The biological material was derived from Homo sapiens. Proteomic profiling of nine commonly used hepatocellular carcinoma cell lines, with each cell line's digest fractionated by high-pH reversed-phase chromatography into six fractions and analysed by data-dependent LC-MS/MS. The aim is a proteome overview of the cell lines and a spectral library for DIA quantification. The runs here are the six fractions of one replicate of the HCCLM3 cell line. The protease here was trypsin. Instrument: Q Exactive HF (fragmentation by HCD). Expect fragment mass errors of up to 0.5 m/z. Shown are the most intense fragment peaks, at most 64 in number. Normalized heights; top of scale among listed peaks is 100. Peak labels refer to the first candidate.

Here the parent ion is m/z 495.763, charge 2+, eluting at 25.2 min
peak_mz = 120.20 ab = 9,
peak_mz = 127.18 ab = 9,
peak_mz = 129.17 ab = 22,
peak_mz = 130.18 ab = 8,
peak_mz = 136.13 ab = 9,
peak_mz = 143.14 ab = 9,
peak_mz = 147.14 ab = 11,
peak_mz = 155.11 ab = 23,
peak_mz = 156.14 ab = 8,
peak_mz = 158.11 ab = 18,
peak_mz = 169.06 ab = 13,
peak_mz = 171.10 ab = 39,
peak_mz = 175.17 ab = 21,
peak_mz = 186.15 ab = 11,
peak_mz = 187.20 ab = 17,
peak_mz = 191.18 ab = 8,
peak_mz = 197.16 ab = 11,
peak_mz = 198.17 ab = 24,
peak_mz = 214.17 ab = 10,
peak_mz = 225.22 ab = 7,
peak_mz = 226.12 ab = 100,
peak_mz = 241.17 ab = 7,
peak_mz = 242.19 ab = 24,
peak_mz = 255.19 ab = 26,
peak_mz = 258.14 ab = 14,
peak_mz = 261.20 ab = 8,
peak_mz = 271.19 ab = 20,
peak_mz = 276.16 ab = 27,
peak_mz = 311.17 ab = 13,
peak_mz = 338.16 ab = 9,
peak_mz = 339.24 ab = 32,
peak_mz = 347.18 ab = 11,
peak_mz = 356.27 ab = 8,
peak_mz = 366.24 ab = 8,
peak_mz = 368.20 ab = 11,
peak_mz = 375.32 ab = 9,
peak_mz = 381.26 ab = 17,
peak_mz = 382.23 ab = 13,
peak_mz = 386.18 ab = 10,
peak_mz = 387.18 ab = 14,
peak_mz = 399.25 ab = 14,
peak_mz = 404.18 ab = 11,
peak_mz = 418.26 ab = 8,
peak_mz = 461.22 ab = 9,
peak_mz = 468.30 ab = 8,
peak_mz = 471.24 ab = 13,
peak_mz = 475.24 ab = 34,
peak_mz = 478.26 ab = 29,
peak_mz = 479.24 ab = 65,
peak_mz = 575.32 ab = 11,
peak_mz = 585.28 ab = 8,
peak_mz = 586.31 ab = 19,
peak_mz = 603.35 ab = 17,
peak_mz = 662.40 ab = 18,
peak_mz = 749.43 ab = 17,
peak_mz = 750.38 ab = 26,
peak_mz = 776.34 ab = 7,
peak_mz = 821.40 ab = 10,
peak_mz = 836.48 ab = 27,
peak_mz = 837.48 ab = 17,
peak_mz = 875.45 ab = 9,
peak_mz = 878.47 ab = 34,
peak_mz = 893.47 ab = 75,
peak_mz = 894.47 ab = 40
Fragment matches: 127.18 = a2, 155.11 = b2, 158.11 = y1-NH3, 175.17 = y1, 214.17 = a3, 242.19 = b3, 271.19 = y2-NH3, 311.17 = b4-H2O, 366.24 = y7-H2O(2+), 375.32 = y3 or y7(2+), 575.32 = y5, 662.40 = y6, 749.43 = y7, 836.48 = y8, 837.48 = y8 13C, 875.45 = y9-H2O, 893.47 = y9, 894.47 = y9 13C
Possible identities:
* PGSSSSLSLR	99%
Calculated monoisotopic mass: 989.5142 Da
Matched intensity: 31%
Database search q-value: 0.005
Taxon: Homo sapiens
Order not fixed by the main ion series: S6-L9